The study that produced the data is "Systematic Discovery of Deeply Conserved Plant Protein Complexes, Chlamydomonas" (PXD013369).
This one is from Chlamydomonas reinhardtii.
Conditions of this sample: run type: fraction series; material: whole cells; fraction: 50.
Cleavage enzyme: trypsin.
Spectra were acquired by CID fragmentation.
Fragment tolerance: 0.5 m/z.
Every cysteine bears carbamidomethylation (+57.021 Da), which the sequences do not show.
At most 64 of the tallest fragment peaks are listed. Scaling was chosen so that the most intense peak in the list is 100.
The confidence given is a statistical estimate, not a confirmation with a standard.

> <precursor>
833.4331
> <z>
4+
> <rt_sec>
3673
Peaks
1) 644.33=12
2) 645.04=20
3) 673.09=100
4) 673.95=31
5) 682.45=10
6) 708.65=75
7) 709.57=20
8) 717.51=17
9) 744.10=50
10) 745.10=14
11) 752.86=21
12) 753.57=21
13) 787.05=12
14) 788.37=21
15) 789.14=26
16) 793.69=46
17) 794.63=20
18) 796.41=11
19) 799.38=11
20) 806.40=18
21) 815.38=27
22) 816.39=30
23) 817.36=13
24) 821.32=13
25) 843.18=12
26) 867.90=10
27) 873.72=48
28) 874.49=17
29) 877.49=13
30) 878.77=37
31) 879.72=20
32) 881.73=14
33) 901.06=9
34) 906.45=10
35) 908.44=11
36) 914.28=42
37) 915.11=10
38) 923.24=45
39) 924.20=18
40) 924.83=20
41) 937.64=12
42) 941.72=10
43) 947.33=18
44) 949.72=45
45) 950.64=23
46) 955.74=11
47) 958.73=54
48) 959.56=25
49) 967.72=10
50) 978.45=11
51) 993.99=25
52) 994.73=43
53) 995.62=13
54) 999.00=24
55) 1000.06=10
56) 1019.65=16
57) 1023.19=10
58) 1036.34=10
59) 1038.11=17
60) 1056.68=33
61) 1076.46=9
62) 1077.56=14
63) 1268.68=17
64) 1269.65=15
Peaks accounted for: 644.33 is y6 | 673.09 is y14²⁺ | 708.65 is y15²⁺ +A | 744.10 is y16²⁺ +A | 793.69 is y17²⁺ +V | 843.18 is y18²⁺ +V | 878.77 is y19²⁺ +A | 914.28 is y20²⁺ +A | 949.72 is y21²⁺ +A | 999.00 is y22²⁺ +V | 806.40 is b8 | 877.49 is b9 +A | 1076.46 is b12 +GAA | 873.72 is b19²⁺ | 923.24 is b20²⁺ +V | 958.73 is b21²⁺ +A | 993.99 is b22²⁺ +A | 788.37 is b8-H2O or b17²⁺
Assignment: VAINYASSAGAAEEVAAAVVAAGGEAMVVGANVGKR (confidence 0.99)
Formula: C142H236N42O48S
Monoisotopic mass: 3329.7038 Da
Intensity explained: 47%
Bond coverage: 13 of 35
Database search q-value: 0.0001
Protein match: 3-oxoacyl-[acyl-carrier-protein] reductase (CHLRE_03g172000v5, Q84X75)
Neutral mass: 3329.703 Da
Order not shown by the fragments: V1-S8, G10-A12, G23-G30, A31-R36